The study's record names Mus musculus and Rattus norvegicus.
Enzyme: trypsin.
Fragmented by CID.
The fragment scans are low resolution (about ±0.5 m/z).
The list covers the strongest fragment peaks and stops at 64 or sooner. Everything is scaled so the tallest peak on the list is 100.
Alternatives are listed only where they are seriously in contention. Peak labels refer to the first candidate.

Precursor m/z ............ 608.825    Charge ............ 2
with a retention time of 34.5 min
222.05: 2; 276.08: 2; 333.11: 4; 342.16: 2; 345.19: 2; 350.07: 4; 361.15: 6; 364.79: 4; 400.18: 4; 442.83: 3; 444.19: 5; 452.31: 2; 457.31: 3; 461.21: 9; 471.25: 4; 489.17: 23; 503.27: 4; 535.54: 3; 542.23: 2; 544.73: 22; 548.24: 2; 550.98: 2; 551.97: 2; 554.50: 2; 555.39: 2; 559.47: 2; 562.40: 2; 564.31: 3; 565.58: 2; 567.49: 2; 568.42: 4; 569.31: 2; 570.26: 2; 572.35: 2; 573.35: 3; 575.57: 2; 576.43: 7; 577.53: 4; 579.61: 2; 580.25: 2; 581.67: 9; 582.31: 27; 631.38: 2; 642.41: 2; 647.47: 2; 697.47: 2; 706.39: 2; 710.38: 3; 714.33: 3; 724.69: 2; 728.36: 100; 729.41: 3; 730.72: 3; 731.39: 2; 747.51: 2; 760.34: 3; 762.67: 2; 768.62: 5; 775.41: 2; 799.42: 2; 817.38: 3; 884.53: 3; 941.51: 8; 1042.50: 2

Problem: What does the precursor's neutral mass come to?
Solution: It is 1215.635 Da, since (m/z − 1.00728) × 2 gives that value.

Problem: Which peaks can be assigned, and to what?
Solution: 345.19 -> y3 +VAR | 503.27 -> y5 +GT | 728.36 -> y7 +PQ | 364.79 -> y7²⁺ | 884.53 -> y8 +K[+27.9949] | 442.83 -> y8²⁺ | 941.51 -> y9 +G | 544.73 -> y10²⁺ +F | 580.25 -> y11²⁺ +A | 333.11 -> b4 | 489.17 -> b5 +K[+27.9949] | 714.33 -> b7 +PQ | 1042.50 -> b11 | 710.38 -> y7-H2O | 461.21 -> a5 | 729.41 -> y7+i

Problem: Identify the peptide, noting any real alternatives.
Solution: GAFGK[+27.9949]PQGTVAR
Certainty: fairly confident

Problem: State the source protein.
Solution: Large ribosomal subunit protein uL16-like (Rpl10l, P86048, Mus musculus), residues 117 to 128 (other genes whose proteins hold it: 3).

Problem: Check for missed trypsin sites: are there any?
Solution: No missed cleavages.

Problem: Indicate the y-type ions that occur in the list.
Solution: y3, y5, y7, y8, y9, y10 and y11.